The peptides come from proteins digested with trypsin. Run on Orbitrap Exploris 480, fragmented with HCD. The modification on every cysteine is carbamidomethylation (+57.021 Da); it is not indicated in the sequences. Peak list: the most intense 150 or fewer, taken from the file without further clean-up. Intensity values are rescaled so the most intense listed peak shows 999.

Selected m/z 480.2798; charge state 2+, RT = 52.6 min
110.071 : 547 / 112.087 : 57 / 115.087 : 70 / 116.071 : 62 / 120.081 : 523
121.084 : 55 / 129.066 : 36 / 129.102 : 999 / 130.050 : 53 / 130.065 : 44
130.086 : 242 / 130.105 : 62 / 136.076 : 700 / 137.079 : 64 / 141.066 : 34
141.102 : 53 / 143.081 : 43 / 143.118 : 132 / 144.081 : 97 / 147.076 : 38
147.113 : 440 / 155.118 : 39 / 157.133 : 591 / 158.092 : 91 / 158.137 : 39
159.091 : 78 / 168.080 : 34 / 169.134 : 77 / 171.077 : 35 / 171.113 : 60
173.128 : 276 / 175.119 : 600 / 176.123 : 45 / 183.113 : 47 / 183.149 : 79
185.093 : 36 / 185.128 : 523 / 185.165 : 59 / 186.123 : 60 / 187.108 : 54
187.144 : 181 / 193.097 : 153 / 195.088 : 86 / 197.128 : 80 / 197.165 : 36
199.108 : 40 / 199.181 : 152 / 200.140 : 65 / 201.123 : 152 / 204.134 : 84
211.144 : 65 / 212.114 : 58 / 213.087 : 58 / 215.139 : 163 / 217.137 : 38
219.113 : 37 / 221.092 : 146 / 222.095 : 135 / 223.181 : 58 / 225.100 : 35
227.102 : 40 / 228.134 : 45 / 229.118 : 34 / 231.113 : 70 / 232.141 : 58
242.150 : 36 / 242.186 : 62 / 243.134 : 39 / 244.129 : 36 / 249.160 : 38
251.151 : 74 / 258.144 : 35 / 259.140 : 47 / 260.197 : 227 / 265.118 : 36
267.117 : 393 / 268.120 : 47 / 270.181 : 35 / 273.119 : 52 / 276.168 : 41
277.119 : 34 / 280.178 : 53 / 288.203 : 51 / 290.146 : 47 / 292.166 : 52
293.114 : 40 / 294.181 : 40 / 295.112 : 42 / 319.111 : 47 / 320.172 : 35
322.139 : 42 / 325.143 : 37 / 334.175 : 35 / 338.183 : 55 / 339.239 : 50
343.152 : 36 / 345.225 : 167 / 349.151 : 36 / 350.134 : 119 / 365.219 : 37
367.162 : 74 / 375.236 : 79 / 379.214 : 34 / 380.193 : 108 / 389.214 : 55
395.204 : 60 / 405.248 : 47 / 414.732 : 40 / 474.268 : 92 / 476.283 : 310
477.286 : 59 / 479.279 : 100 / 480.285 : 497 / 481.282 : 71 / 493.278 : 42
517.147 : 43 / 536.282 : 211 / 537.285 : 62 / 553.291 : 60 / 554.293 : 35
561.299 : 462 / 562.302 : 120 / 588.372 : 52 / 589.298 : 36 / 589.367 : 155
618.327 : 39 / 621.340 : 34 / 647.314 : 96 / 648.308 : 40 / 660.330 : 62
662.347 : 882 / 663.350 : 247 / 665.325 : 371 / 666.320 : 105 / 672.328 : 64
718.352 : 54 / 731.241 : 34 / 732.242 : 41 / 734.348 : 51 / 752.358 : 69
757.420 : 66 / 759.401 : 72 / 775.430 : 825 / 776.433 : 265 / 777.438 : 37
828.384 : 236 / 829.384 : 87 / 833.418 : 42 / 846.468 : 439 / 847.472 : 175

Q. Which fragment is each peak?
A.
112.087  immonium R-NH3
157.133  a2
158.092  y1-NH3
158.137  a2 isotope
175.119  y1
176.123  y1 isotope
185.128  b2
288.203  y2
345.225  y3
379.214  y7-H2O++
414.732  y8-H2O++
474.268  y4
561.299  y5
562.302  y5 isotope
662.347  y6
663.350  y6 isotope
757.420  y7-H2O
775.430  y7
776.433  y7 isotope
777.438  y7 2nd isotope
846.468  y8
847.472  y8 isotope

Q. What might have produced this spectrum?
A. LALTSEGIR [high]
Likely interfering peptide: MYEFVDR [z=2] - y2 290.146, b2 295.112, y3 389.214, y4 536.282, y5 665.325, y6 828.384